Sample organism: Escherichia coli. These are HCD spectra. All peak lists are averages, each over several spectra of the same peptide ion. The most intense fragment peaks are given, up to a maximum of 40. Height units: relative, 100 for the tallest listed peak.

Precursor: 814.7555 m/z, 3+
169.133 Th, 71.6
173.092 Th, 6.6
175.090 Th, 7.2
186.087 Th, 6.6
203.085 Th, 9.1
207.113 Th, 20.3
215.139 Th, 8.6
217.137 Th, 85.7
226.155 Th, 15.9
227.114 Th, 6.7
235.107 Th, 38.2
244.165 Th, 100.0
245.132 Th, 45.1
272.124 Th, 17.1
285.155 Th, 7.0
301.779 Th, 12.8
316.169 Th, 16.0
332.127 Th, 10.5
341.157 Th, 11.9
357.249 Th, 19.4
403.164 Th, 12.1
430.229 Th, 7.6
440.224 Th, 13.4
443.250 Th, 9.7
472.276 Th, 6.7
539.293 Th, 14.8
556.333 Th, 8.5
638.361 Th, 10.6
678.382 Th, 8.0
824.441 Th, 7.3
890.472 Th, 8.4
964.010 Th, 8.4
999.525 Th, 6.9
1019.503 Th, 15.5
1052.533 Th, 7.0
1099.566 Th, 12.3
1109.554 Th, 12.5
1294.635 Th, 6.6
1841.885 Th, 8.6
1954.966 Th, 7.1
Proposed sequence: IMAEAFDVAC(cam)SGRPGPVLVDIPK, 90%
Formula: C108H176N28O32S2
Calculated monoisotopic mass: 2441.2447 Da
Protein match: Putative acetolactate synthase isozyme 2 large subunit (ilvG, P0DP89)
Position in protein: 137-159
Residues whose order the peaks leave open: I1-M2, D7-V19, P22-K23
Matched peaks: internal MA-CO 175.090, internal MA 203.085, a2 217.137, y2-H2O 226.155, y2 244.165, b2 245.132, internal AEA 272.124, b3 316.169, internal MAE 332.127, y3 357.249, internal MAEA 403.164, y4 472.276, y16-NH3++ 824.441, y17++ 890.472, y18++ 964.010, y19++ 999.525, y21++ 1099.566